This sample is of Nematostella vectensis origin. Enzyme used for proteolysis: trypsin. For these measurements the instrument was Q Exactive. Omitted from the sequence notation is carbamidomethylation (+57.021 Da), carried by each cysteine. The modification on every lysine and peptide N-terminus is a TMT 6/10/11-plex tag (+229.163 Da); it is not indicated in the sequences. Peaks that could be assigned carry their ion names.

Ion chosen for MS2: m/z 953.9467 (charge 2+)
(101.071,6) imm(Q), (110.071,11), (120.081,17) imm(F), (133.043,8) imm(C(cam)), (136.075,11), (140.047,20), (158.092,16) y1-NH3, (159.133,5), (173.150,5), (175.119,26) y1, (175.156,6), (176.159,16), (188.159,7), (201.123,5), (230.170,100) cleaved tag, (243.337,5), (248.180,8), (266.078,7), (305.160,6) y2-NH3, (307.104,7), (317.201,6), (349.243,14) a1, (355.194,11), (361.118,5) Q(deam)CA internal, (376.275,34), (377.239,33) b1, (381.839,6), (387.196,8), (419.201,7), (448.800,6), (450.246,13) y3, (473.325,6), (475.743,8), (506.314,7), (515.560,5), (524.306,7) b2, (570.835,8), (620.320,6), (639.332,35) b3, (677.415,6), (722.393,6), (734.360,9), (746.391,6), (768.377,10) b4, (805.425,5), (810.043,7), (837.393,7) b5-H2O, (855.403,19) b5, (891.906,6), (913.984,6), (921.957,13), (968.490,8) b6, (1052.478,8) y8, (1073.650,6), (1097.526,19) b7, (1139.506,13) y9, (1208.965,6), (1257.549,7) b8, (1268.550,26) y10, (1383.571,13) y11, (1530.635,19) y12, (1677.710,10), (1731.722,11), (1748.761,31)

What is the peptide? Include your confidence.
FFDESIQ(deam)CAEQFR [98%]

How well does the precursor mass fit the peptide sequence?
The deviation from the calculated m/z of 953.9458 is +1.0 ppm.

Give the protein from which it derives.
Uncharacterized protein (NEMVEDRAFT_v1g199871, A7RNV2), residues 167 to 179.

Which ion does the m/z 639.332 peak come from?
The peak at m/z 639.332 belongs to b3, i.e. the first 3 residues (FFD), charge 1+.